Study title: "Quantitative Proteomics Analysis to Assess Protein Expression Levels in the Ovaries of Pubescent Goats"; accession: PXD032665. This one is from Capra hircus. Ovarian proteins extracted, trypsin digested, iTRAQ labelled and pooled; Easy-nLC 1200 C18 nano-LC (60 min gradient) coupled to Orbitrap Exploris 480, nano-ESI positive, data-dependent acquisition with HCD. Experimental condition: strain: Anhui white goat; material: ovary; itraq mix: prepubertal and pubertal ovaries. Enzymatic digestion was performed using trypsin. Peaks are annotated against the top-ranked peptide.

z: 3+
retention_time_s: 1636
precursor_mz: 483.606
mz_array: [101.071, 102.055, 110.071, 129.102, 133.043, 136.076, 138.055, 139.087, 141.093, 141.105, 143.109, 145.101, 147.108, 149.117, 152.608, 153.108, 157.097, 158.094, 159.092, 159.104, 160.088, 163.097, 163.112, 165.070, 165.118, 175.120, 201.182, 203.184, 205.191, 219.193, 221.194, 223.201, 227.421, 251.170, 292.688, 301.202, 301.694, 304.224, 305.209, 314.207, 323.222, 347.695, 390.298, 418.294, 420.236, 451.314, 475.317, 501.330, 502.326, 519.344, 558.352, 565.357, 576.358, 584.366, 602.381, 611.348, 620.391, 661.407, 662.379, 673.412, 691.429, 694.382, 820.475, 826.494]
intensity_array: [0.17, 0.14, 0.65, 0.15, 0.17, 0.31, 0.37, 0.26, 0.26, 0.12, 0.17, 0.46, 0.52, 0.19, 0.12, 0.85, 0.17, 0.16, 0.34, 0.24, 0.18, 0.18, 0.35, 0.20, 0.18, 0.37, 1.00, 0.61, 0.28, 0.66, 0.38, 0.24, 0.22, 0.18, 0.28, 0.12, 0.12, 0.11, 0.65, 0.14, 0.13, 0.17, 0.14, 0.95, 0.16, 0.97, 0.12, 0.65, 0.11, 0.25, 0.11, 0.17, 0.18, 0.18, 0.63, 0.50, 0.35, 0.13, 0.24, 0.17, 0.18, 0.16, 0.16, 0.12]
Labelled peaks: 451.31 [y1 +K(+304.21)], 611.35 [y2 +C(+57.02)], 418.29 [b1 +(+304.21)-L], 519.34 [b2 +T], 620.39 [b3 +T], 691.43 [b4 +A], 694.38 [y3-CH4SO], 501.33 [b2-H2O], 602.38 [b3-H2O], 673.41 [b4-H2O], 390.30 [a1], 133.04 [immonium C(cam)]
Peptide call: (+304.21)-LTTAM(+15.99)C(+57.02)K(+304.21), 99%
Measured neutral mass: 1447.796 Da